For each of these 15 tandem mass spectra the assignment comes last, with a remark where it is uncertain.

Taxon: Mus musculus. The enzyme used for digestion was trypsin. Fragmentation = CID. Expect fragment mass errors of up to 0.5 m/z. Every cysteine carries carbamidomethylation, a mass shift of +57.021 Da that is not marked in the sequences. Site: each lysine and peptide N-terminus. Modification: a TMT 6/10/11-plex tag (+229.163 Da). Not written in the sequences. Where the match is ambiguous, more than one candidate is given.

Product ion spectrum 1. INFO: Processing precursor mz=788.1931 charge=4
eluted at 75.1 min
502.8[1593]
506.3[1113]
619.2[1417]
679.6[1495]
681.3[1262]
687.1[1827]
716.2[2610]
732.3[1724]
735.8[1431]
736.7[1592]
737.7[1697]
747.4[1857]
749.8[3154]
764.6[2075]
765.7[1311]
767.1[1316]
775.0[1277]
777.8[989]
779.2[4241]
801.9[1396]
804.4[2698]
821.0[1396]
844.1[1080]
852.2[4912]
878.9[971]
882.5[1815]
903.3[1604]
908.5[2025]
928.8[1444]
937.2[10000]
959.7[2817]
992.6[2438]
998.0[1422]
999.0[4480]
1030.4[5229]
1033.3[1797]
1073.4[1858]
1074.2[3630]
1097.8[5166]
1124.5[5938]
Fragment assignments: 937.2 y15++; 1124.5 y18++; 1030.4 y16++; 852.2 y13++; 749.8 y18+++; 959.7 b22+++; 804.4 b5; 716.2 y17+++; 908.5 y14++; 747.4 b4; 687.1 y16+++; 619.2 b3; 801.9 y20+++; 821.0 b18+++; 506.3 b2
What it could be:
- YILQGVTSWGLGCARPNKPGVYVR	0.99
Molecular formula: C138[13C]8H231N37[15N]2O36S
Matched intensity: 49%
Order not shown by the fragments: Y1-I2, G12-K18, P19-Y22, V23-R24

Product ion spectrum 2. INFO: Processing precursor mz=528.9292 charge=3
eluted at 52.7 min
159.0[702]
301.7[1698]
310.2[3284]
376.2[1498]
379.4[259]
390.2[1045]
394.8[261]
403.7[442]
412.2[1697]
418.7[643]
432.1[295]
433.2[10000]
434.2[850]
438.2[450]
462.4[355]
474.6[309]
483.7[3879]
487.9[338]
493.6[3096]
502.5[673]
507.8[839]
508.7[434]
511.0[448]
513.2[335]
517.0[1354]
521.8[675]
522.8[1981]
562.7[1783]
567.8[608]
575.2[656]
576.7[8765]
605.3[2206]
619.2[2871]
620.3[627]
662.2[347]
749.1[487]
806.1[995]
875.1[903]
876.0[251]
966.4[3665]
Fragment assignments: 433.2 y2; 576.7 b8++; 483.7 b7++; 966.4 b7; 310.2 y3++; 619.2 y3; 605.3 b9++; 522.8 parent-H2O+++; 376.2 y1; 390.2 y4++; 806.1 b6; 434.2 y2 M+1; 159.0 imm. W; 575.2 b3; 418.7 y5++; 620.3 y3 M+1; 567.8 b8-H2O++; 403.7 b6++; 462.4 y6++; 662.2 b4; 394.8 b6-H2O++
What it could be:
- DTESSGCWGK	0.99
Molecular formula: C61[13C]8H107N15[15N]2O23S
Matched intensity: 74%
Order not shown by the fragments: D1-E3

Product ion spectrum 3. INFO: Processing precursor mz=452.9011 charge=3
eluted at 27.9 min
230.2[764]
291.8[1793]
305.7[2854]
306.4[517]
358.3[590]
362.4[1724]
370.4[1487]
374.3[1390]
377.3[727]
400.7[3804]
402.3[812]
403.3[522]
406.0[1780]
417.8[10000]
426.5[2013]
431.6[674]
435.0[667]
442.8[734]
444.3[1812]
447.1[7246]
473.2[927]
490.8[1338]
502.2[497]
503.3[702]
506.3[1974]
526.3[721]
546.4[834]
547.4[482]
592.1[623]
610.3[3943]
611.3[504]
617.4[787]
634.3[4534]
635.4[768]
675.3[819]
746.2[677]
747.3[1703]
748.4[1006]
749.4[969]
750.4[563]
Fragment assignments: 447.1 parent-H2O+++; 634.3 y5; 610.3 b3; 305.7 b3++; 426.5 b5++; 506.3 y4; 362.4 b4++; 747.3 y6; 374.3 y6++; 490.8 b6++; 748.4 y6 M+1; 473.2 b2; 635.4 y5 M+1; 442.8 y7++; 377.3 y3; 526.3 b7++; 358.3 b1; 611.3 b3 M+1
What it could be:
- QDHIQEAMR	0.99
Molecular formula: C53[13C]4H94N17[15N]O18S
Matched intensity: 52%
Order not shown by the fragments: M8-R9

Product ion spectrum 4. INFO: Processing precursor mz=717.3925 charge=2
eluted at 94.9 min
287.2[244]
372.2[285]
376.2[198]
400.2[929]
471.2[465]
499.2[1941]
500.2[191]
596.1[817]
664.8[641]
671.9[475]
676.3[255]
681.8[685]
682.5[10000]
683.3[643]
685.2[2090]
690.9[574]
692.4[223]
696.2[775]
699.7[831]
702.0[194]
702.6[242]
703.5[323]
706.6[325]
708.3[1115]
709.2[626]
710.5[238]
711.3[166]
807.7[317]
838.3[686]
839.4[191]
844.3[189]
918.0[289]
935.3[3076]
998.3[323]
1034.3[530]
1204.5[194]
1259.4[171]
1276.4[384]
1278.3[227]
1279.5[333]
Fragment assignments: 935.3 y7; 499.2 b3; 708.3 parent-H2O++; 400.2 b2; 596.1 y4; 1034.3 y8; 471.2 a3; 998.3 b7; 372.2 a2; 287.2 b1; 500.2 b3 M+1
What it could be:
- GLVPIECFNR	0.99
Molecular formula: C61[13C]4H105N16[15N]O17S
Matched intensity: 31%
Order not shown by the fragments: P4-E6, F8-R10

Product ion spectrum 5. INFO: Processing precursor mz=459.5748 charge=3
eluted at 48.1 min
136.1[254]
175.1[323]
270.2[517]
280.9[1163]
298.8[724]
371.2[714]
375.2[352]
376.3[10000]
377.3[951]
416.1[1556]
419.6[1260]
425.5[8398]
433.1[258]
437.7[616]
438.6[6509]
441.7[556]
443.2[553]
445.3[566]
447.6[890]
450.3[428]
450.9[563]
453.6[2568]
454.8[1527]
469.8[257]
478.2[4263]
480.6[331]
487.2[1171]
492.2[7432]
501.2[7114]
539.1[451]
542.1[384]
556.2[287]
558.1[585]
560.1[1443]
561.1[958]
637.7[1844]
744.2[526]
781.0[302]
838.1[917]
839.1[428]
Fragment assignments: 376.3 y1; 492.2 b7-H2O++; 501.2 b7++; 453.6 parent-H2O+++; 419.6 b6++; 377.3 y1 M+1; 298.8 y3++; 270.2 y2++; 136.1 imm. Y
What it could be:
- TYDGDGYK	0.90
Molecular formula: C56[13C]8H95N11[15N]2O20
Matched intensity: 44%
Order not shown by the fragments: T1-D5

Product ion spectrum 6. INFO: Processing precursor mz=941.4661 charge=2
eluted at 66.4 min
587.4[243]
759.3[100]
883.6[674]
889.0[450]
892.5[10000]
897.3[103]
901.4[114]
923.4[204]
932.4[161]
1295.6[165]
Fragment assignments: 892.5 parent-H3PO4++; 587.4 y5; 1295.6 b10
What it could be:
- ERPGS[Phospho]TGEGDLVSLR	0.40
- ERPGST[Phospho]GEGDLVSLR	0.20
These differ only in where the modification sits.

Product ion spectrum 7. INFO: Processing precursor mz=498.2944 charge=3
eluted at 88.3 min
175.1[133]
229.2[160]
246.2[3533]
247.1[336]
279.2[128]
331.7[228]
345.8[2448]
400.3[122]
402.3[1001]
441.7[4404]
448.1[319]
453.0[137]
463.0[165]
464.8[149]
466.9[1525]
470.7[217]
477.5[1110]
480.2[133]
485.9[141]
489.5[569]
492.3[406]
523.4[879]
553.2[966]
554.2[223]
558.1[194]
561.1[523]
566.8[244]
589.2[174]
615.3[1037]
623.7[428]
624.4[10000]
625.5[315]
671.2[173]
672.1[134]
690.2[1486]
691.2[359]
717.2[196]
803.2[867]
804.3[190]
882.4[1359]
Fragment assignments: 624.4 b9++; 246.2 y2; 345.8 y6++ or b4++; 466.9 b6++; 690.2 y6 or b4; 615.3 b9-H2O++; 402.3 y7++ or b5++; 553.2 b3; 523.4 b7++; 803.2 y7; 561.1 y5; 492.3 parent-H2O+++; 448.1 y4; 554.2 b3 M+1; 470.7 y8++; 804.3 y7 M+1
What it could be:
- LPLHIELSDAR	0.99
Molecular formula: C64[13C]4H114N17[15N]O19
Matched intensity: 69%
Order not shown by the fragments: L1-L3, I5-E6, S8-D9, A10-R11

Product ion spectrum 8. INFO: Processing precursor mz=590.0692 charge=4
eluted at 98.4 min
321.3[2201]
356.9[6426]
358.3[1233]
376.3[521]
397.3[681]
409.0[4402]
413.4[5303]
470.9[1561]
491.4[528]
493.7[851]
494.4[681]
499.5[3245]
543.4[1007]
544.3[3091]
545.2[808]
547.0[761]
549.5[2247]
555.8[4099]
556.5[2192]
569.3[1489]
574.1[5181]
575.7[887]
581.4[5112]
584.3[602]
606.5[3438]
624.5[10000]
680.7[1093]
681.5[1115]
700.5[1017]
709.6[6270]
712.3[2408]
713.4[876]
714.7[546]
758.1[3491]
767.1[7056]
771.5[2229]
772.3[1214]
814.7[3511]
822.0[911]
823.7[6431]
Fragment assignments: 624.5 y9++; 767.1 y12++; 823.7 y13++; 709.6 y11++; 409.0 y5++; 555.8 b9++; 606.5 b10++; 544.3 b3; 712.3 b5; 549.5 y13+++; 771.5 b13++; 358.3 y1-H2O or y4++; 680.7 y10++; 700.5 y11-H2O++; 822.0 b14++; 713.4 b5 M+1; 493.7 y7++; 545.2 b3 M+1; 547.0 b9-H2O++; 491.4 y2; 376.3 y1
What it could be:
- SLNPALDGLTCGLTSHDK	0.99
Molecular formula: C95[13C]8H171N25[15N]2O33S
Matched intensity: 56%
Order not shown by the fragments: S1-N3, P4-A5, G12-L13, S15-H16

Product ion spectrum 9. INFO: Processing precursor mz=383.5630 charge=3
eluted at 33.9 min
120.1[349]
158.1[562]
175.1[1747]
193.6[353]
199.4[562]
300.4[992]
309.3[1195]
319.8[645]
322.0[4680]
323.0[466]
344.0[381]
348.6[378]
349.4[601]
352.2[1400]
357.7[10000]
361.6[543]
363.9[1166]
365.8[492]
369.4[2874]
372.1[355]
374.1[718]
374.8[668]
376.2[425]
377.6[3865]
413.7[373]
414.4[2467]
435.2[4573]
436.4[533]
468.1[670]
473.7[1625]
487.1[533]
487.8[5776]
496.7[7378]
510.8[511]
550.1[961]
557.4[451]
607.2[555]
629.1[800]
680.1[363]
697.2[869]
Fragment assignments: 357.7 b4++; 487.8 b6++; 322.0 y2; 435.2 y3; 377.6 parent-H2O+++; 414.4 b5++; 175.1 y1; 300.4 b3++; 550.1 y4; 468.1 b2-NH3; 158.1 y1-NH3; 436.4 y3 M+1; 193.6 b1++; 120.1 imm. F
What it could be:
- RVNDLFR	0.99
Molecular formula: C48[13C]4H86N15[15N]O13
Matched intensity: 59%
Order not shown by the fragments: V2-N3

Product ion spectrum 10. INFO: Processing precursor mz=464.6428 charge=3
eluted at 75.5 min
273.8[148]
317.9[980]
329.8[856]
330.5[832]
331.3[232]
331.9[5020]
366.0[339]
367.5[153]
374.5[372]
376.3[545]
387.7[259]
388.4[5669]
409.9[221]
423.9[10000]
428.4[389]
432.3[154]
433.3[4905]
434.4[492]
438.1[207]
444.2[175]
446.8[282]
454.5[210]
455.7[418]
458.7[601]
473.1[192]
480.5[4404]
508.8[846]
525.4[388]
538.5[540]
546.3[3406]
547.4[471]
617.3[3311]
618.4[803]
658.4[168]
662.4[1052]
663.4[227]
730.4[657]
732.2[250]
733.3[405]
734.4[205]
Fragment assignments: 423.9 b6++; 388.4 b5++; 331.9 b4++; 433.3 y2; 480.5 b7++; 546.3 y3; 617.3 y4; 662.4 b4; 508.8 b8++; 618.4 y4 M+1; 730.4 y5; 376.3 y1; 547.4 y3 M+1; 428.4 b2; 525.4 b3; 366.0 y5++; 663.4 b4 M+1
What it could be:
- VVPHLALGK	0.99
Molecular formula: C60[13C]8H116N14[15N]2O14
Matched intensity: 84%
Order not shown by the fragments: V1-V2

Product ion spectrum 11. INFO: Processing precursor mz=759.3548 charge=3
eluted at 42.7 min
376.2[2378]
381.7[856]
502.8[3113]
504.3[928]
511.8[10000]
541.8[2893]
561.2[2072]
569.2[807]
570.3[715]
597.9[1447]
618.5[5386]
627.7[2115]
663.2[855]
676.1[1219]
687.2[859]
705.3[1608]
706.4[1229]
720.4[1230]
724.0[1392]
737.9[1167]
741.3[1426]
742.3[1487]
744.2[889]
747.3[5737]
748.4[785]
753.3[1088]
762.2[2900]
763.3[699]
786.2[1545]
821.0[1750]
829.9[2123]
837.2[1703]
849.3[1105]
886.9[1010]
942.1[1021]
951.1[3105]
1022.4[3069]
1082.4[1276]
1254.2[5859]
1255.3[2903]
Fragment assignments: 511.8 y8++; 1254.2 b11; 618.5 y4 or b11-H2O++; 1022.4 y8; 1255.3 b11 M+1; 762.2 y6; 541.8 b9++; 376.2 y1; 829.9 b15++; 627.7 b11++; 561.2 y3; 821.0 b15-H2O++; 837.2 b7; 705.3 y5; 786.2 b14++ or y13++; 597.9 y10++; 1082.4 b9; 720.4 y12++; 676.1 b12++; 849.3 b16-H2O++; 753.3 parent-H2O+++; 886.9 b17++; 504.3 y2; 744.2 y6-H2O; 381.7 y6++; 663.2 y11++; 569.2 y9++; 763.3 y6 M+1
What it could be:
- M[Oxidation]GGGGTMNMGDPYGSGGQK	0.65
- MGGGGTM[Oxidation]NMGDPYGSGGQK	0.30
These differ only in where the modification sits.

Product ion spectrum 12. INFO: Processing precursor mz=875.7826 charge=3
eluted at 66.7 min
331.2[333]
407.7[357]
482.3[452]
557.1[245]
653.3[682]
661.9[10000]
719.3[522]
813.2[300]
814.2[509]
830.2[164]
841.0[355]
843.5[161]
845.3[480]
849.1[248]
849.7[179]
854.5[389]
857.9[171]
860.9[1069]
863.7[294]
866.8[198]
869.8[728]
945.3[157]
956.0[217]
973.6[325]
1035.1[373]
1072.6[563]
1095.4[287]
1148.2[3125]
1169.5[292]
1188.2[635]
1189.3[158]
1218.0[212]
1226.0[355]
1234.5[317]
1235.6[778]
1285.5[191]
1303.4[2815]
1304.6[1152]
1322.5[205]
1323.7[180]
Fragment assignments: 661.9 y11++; 1148.2 y20++; 1303.4 b10; 869.8 parent-H2O+++; 1072.6 b17++; 719.3 y12++; 814.2 b6; 482.3 y4; 1035.1 y18++; 1226.0 b20++; 841.0 y14++; 331.2 b1; 1169.5 b19++; 1095.4 y9-NH3; 557.1 b3; 956.0 y16++; 1322.5 y11; 945.3 b7
What it could be:
- TPEASVMNEDPISNLCRPPLR	0.99
Molecular formula: C108[13C]4H186N31[15N]O36S2
Matched intensity: 71%
Order not shown by the fragments: P2-E3, A4-S5, N8-E9, P11-R17

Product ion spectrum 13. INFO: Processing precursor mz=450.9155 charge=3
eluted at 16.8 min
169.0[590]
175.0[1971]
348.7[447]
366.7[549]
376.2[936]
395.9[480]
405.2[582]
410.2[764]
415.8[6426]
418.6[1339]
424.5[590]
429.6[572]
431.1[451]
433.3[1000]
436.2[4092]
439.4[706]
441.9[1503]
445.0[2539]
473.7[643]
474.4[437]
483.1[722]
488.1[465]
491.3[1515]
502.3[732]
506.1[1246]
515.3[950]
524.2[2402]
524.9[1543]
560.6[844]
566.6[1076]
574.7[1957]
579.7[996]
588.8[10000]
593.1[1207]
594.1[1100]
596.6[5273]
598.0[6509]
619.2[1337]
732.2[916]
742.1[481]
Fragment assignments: 588.8 b8++; 445.0 parent-H2O+++; 524.2 b7++; 175.0 y1; 506.1 y4; 593.1 y5; 579.7 b8-H2O++; 515.3 b7-H2O++; 473.7 b6++; 405.2 y3
What it could be:
- RPQFSTTER	0.98
Molecular formula: C55[13C]4H96N17[15N]O18
Matched intensity: 33%
Order not shown by the fragments: R1-F4

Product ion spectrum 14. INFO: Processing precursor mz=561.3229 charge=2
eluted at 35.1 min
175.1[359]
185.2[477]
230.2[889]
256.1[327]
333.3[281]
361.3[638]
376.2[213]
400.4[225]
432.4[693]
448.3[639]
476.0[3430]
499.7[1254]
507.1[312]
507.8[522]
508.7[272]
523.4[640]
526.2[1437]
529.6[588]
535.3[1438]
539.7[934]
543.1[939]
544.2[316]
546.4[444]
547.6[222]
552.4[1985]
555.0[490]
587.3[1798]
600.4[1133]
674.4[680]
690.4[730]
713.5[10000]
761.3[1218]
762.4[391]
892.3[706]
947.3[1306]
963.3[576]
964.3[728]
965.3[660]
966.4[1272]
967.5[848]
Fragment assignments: 552.4 parent-H2O++; 587.3 y4; 535.3 b3; 761.3 y6; 674.4 y5; 448.3 b2; 361.3 b1; 762.4 y6 M+1; 507.1 a3; 333.3 a1; 376.2 y1
What it could be:
- MSSPGGK	0.90
Molecular formula: C42[13C]8H86N10[15N]2O14S
Matched intensity: 23%
Order not shown by the fragments: P4-G6

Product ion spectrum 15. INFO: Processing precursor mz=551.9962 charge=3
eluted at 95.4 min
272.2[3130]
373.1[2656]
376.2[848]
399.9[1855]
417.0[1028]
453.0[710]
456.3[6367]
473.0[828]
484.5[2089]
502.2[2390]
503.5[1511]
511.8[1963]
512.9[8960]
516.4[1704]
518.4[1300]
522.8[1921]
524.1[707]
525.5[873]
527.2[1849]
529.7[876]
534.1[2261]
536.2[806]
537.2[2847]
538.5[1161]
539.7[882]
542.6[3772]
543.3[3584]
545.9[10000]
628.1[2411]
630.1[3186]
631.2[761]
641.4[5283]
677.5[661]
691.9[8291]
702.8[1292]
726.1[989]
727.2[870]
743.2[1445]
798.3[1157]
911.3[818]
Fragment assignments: 545.9 parent-H2O+++; 512.9 b8++; 691.9 b11++; 456.3 b7++; 641.4 b10++; 543.3 b3; 630.1 y5; 272.2 y2; 373.1 y3; 502.2 y4; 399.9 b6++; 743.2 y6; 798.3 b6; 911.3 b7; 631.2 y5 M+1; 677.5 y12++
What it could be:
- AELALALLQETPR	0.99
Molecular formula: C71[13C]4H129N18[15N]O22
Matched intensity: 63%
Order not shown by the fragments: E2-L3, A4-A6, P12-R13